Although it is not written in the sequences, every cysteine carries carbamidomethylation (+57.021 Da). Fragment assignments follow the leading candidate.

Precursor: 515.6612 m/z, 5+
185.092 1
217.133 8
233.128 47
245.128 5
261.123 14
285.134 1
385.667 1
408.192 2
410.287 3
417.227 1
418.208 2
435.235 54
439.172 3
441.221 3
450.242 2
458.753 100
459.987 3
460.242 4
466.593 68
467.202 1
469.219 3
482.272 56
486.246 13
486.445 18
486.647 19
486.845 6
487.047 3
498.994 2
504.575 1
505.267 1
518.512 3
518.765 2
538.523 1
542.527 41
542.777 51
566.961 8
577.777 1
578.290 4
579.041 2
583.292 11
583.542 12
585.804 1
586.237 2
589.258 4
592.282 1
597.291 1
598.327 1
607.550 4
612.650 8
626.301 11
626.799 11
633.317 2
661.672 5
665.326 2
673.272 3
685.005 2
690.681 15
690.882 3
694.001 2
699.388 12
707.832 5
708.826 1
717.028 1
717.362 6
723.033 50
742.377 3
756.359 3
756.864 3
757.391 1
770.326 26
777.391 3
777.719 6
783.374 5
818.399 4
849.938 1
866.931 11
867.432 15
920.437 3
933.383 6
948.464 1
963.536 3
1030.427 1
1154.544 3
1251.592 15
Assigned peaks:
mz,ion
435.235,y_3 +PYR
458.753,y_7 2+
699.388,y_11 2+
466.593,y_11 3+
849.938,y_13 2+ +WD
566.961,y_13 3+
612.650,y_14 3+ +H
661.672,y_15 3+ +F
690.681,y_16 3+ +S
723.033,y_17 3+ +P
777.391,y_18 3+ +Y
486.246,y_19 5+ +P
245.128,b_2 +FP
408.192,b_3 +Y
592.282,b_5 +PS
589.258,b_9 2+
417.227,y_3-H2O
418.208,y_3-NH3
450.242,y_7-NH3 2+
585.804,y_9-NH3 2+
217.133,a_2
185.092,internal PS
233.128,internal PY-CO
261.123,internal PY
285.134,internal FH
439.172,internal HWD
469.219,internal PSFH
482.272,internal DPIR
586.237,internal FHWD
770.326,internal PSFHWD
486.445,y_19 5+ isotope
486.647,y_19 5+ 2nd isotope
486.845,y_19 5+ 3rd isotope
777.719,y_18 3+ isotope
Suggested sequence: FPYPSFHWDPIRDPLRDPYR - 90%
Mods: none
Formula: C123H168N32O30
Calculated mass: 2573.2604 Da
Precursor mass error: +3.6 ppm
Share of listed intensity explained: 67%
Bond coverage: 10 of 19
Protein: Autism susceptibility gene 2 protein (AUTS2, Q8WXX7)
Protein positions: 1061-1080
Protein's organism: Homo sapiens
Measured neutral mass: 2573.270 Da
Order not shown by the fragments: W8-D9, P10-D13, P14-D17, P18-R20

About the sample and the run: The sample comes from Homo sapiens. Protease used: trypsin. Fragmentation was carried out by HCD.